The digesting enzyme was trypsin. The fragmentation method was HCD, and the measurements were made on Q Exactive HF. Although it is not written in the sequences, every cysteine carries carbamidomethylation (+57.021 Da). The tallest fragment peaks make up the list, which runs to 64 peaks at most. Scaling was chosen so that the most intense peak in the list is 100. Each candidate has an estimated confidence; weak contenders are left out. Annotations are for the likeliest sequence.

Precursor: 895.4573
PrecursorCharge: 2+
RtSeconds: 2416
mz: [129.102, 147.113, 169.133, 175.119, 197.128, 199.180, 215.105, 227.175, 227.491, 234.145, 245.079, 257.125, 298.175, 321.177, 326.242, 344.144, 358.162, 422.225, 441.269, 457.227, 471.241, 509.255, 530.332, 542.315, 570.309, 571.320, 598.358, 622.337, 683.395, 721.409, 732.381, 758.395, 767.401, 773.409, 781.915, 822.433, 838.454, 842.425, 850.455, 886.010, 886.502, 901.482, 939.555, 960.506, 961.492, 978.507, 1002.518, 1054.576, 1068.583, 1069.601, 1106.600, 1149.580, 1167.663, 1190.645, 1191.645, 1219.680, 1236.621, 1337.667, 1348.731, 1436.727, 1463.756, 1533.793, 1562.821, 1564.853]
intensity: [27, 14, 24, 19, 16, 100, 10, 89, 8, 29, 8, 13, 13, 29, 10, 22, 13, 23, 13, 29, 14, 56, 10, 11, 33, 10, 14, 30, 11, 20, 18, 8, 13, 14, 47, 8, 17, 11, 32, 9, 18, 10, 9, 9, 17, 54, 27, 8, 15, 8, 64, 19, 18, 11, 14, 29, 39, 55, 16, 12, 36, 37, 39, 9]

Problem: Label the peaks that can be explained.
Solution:
ion	m/z
y1 +R	175.119
y4 +LLE	530.332
y6 +QD	773.409
y7 +Q	901.482
y8 +T	1002.518
y9 +F	1149.580
y10 +S	1236.621
y11 +T	1337.667
y12 +V	1436.727
y13 +P	1533.793
y13^2	767.401
b3 +AGQ	257.125
y13-H2O^2	758.395
y14-H2O^2	822.433

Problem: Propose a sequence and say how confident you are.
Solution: {"AGQPVTSFTQQDLLER": "99%"}
Likely co-fragmented peptide: IIVDELKQEVISTSSK, 2+, precursor 895.00. Ions: y1 147.113, b2 227.175, y2 234.145, y3 321.177, b3 326.242, y4 422.225, b4 441.269, y5 509.255, b5 570.309, y6 622.337, b6 683.395, y7 721.409, y8 850.455, b8 939.555, y9 978.507, y10 1106.600, b10 1167.663, y11 1219.680, y12 1348.731, y13 1463.756, y14 1562.821